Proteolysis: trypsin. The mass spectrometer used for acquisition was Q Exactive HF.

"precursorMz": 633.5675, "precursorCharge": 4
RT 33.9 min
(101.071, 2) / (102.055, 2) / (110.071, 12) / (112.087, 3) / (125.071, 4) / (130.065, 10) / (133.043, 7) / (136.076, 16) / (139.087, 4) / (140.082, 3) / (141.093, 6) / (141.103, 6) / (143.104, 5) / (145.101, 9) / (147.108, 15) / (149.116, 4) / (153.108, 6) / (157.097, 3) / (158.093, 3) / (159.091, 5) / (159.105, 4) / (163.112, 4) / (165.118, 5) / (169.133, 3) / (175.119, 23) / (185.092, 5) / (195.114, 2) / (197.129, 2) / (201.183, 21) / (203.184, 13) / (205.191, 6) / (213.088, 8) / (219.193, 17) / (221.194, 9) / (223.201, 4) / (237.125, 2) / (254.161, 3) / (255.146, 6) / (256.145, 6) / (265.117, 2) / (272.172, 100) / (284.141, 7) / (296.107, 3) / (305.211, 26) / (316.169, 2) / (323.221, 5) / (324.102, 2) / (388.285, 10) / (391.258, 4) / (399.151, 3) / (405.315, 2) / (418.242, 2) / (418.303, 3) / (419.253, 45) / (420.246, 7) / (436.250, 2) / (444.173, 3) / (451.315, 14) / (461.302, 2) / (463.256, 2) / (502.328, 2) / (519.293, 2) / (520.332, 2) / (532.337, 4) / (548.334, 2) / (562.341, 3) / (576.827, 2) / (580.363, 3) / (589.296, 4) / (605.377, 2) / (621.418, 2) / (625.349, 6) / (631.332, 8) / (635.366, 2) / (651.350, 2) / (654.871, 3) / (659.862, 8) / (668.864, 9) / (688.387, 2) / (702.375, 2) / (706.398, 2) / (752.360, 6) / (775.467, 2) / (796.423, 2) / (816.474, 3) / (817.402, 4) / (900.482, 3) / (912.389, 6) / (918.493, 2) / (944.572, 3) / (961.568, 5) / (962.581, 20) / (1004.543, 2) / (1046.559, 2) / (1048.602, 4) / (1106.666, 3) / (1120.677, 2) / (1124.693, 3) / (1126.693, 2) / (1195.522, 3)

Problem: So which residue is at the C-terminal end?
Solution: It is arginine (R).

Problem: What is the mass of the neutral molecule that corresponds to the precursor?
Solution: Neutral mass: 2530.241 Da; formula: (m/z − 1.00728) × 4.

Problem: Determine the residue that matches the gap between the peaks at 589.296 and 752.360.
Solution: Measured gap 163.064 versus residue mass 163.063: a match to tyrosine (Y).

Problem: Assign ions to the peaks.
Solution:
mz,ion
175.119,y1 +R
272.172,y2 +P
589.296,y5 +TTD
752.360,y6 +Y
912.389,y7 +C(cam)
1195.522,y9 +PW
419.253,b1 +(itraq8)-N
631.332,b3 +PD
702.375,b4 +A
817.402,b5 +D
625.349,b6^2+ +K(itraq8)
668.864,b7^2+ +S
158.093,y1-NH3
254.161,y2-H2O
255.146,y2-NH3
659.862,b7-H2O^2+
391.258,a1
399.151,internal-PDAD
444.173,internal-PWC(cam)
635.366,internal-DK(itraq8)S
112.087,imm. R-NH3
133.043,imm. C(cam)
136.076,imm. Y
159.091,imm. W
305.211,whole tag

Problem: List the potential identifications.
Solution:
#1 (itraq8)-NPDADK(itraq8)SPWC(cam)YTTDPR (near certain, 99%)

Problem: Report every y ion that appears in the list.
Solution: y1, y2, y5, y6, y7 and y9.

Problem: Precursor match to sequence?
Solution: Error in ppm: +1.5 (calculated m/z 633.5666).

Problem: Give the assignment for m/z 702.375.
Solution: Assignment for m/z 702.375: b4, i.e. the first 4 residues (NPDA), charge 1+.

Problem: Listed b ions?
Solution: b1, b3, b4, b5, b6 and b7.